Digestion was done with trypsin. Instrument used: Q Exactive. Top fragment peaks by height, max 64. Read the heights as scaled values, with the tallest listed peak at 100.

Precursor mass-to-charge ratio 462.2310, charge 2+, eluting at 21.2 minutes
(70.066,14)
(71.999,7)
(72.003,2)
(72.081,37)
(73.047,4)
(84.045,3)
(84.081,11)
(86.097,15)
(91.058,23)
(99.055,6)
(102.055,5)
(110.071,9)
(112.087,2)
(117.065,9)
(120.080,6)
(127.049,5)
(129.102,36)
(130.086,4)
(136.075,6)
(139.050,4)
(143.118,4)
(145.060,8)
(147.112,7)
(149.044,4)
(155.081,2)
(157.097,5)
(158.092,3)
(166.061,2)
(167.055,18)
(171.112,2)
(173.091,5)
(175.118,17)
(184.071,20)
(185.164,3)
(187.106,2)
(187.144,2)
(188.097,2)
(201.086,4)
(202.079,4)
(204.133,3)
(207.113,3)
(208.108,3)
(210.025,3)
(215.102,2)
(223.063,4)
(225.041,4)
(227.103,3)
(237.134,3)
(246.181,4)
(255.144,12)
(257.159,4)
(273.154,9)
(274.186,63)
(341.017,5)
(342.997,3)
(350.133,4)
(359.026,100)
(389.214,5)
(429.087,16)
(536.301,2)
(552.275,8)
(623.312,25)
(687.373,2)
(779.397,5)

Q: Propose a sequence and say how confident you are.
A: GSGVAYDVR - 99%

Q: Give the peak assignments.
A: 274.186 -> y2 | 72.081 -> immonium V | 623.312 -> y5 | 184.071 -> b3-H2O | 175.118 -> y1 | 117.065 -> a2 | 145.060 -> b2 | 552.275 -> y4 | 136.075 -> immonium Y | 127.049 -> b2-H2O | 779.397 -> y7 | 389.214 -> y3 | 202.079 -> b3 | 350.133 -> int(AYD) | 257.159 -> y2-NH3 | 158.092 -> y1-NH3 | 112.087 -> immonium R-NH3

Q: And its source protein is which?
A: NADH-quinone oxidoreductase, subunits C and D (nuoCD, A0A0K2G8R0), residues 415 to 423.

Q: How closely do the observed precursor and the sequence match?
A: Compared with the calculated m/z (462.2327), the error amounts to -3.7 ppm.